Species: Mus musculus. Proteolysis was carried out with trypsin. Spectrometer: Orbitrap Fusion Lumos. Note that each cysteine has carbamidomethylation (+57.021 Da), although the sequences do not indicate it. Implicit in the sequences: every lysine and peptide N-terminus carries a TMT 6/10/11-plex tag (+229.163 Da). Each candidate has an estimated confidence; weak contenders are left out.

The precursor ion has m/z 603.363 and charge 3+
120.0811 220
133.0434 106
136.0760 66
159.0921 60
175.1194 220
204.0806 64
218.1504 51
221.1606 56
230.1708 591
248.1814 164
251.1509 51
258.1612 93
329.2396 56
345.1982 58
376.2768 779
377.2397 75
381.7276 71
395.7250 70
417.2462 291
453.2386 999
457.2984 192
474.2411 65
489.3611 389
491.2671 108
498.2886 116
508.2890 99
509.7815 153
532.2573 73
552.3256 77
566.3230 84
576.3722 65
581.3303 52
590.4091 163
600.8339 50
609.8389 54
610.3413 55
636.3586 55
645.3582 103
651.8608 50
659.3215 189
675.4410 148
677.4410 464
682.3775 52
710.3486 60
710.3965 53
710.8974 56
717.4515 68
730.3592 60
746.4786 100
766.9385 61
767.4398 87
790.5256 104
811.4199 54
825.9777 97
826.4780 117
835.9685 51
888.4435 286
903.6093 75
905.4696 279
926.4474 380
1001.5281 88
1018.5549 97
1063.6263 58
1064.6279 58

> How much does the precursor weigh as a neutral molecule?
Result 1807.067 Da; calc: (m/z − 1.00728) × 3.

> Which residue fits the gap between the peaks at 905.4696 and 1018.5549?
A residue mass of 113.0841, that of leucine or isoleucine (L/I), matches the observed gap of 113.0853.

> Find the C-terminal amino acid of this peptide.
Lysine, K.

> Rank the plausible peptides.
ERFQDLISTIK
P(correct): 0.99
Competing matches: none in contention

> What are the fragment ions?
120.0811 (imm(F)), 230.1708 (tag ion), 258.1612 (b2(2+)), 376.2768 (y1), 395.7250 (b4(2+)), 453.2386 (b5(2+)), 489.3611 (y2), 498.2886 (b2-NH3), 509.7815 (b6(2+)), 566.3230 (b7(2+)), 590.4091 (y3), 600.8339 (b8-H2O(2+)), 609.8389 (b8(2+)), 610.3413 (b8(2+) iso1), 645.3582 (b3-NH3), 677.4410 (y4), 790.5256 (y5), 888.4435 (b5-NH3), 903.6093 (y6), 905.4696 (b5), 1001.5281 (b6-NH3), 1018.5549 (b6)
Probably mixed in: FFGTEDHAWIK [z=3] - 581.3303 (b3), 675.4410 (y3), 682.3775 (b4), 746.4786 (y4), 811.4199 (b5), 926.4474 (b6)